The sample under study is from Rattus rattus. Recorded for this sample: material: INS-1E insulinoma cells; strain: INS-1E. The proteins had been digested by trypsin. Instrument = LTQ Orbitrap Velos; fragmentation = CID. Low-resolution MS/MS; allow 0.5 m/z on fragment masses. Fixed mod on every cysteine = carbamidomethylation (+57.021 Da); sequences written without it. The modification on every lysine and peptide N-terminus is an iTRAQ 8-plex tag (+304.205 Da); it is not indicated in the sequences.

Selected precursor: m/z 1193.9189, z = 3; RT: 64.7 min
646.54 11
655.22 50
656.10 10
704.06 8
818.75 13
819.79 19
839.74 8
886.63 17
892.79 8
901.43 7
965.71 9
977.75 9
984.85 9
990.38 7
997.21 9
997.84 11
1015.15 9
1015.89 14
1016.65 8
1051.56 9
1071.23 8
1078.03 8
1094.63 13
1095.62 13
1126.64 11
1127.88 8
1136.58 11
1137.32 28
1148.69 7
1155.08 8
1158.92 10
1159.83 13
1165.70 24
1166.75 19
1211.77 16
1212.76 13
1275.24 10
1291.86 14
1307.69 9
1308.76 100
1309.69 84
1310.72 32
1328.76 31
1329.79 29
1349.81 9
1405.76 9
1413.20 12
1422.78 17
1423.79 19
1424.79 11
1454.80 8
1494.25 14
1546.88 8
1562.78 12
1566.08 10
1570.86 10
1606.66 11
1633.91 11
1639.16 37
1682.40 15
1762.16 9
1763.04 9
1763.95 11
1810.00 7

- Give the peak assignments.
  y9++ 655.22, y5 886.63, b6 or y14-NH3++ 965.71, b15-H2O++ 997.21, b7 1094.63, y17++ 1126.64, b17++ 1136.58, b8-NH3 1148.69, b8 1165.70, b8 isotope 1166.75, y8 1211.77, y8 isotope 1212.76, y9 1308.76, y9 isotope 1309.69, b9 1328.76, b9 isotope 1329.79, y10-NH3 1405.76, y10 1422.78, y10 isotope 1423.79, b11 1562.78, b12 1633.91

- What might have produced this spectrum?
  SALELFEAYSM[Oxidation]AEM[Oxidation]TFNPPVESFNSK (secure, 99%)

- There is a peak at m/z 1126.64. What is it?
  m/z 1126.64 is y17++: the last 17 residues (SMAEMTFNPPVESFNSK), charge 2+.